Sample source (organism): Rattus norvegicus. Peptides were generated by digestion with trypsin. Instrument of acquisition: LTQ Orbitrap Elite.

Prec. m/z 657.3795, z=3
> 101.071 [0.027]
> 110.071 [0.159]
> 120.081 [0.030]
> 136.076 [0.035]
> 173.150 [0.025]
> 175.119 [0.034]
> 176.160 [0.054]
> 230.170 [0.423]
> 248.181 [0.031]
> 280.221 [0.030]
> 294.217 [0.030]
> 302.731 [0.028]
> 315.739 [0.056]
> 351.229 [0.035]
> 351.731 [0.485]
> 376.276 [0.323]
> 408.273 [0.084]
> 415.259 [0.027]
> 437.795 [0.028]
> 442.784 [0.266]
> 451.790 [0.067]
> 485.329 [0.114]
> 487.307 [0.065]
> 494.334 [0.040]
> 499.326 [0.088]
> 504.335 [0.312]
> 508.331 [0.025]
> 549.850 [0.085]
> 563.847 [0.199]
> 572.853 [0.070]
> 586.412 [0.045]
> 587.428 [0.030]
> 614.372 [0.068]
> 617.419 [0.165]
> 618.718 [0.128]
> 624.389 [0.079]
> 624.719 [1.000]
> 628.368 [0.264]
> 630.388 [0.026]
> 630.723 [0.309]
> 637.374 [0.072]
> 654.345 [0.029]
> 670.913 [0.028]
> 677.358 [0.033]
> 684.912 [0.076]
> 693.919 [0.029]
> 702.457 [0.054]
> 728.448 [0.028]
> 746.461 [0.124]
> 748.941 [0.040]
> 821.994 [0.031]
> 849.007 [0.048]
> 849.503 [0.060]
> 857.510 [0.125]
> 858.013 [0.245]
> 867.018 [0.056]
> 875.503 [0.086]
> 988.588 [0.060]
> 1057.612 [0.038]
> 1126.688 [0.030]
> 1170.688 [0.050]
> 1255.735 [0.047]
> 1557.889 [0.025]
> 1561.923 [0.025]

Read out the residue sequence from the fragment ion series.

A precursor at m/z 657.3795 with charge 3+ means a neutral mass of 1969.117 Da.

The y series is read from the C-terminus and starts from water plus a proton (19.018):
y1 376.276: +357.258 = K(+229.16)
y2 504.335: +128.059 = Q
y3 617.419: +113.084 = L/I
y4 746.461: +129.042 = E
y5 875.503: +129.042 = E
y6 988.588: +113.085 = L/I
MH+ - last y ion: 981.54 = an unresolved gap

b ions read from the N-terminal end; the starting point is a proton (1.007):
b1 587.428: +586.421 = K(+229.16) with the terminal +229.16
b2 702.457: +115.029 = D

Across the two ladders, b 702.457 to the complement of y 988.588: 280.09 = an unresolved gap

That gives (tmt)-K(tmt)D{280.09}LEELQK(tmt); these steps do not settle the rest. I and L are not distinguished.

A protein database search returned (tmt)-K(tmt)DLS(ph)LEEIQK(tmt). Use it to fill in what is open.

280.09 = LS(ph) (calculated 280.082)
Peptide mass: 1969.111 Da (calculated).

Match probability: 0.99
Fragment matches: y1 +K(tmt) 376.276; y2 +Q 504.335; y3 +I 617.419; y4 +E 746.461; y5 +E 875.503; y6 +L 988.588; b1 +(tmt)-K(tmt) 587.428; b1^2+ 294.217; b2 +D 702.457; b2^2+ 351.731; b3^2+ +L 408.273; b7^2+ 677.358; y2-NH3 487.307; y4-H2O 728.448; y7-H3PO4 1057.612; y8-H3PO4 1170.688; b4-H3PO4^2+ 442.784; b5-H3PO4^2+ 499.326; b6-H3PO4 1126.688; b6-H3PO4^2+ 563.847; b7-H3PO4 1255.735; b7-H3PO4^2+ 628.368; b8-H3PO4^2+ 684.912; b9-H3PO4^2+ 748.941; precursor-H3PO4^3+ 624.719; imm Q 101.071; whole tag 230.170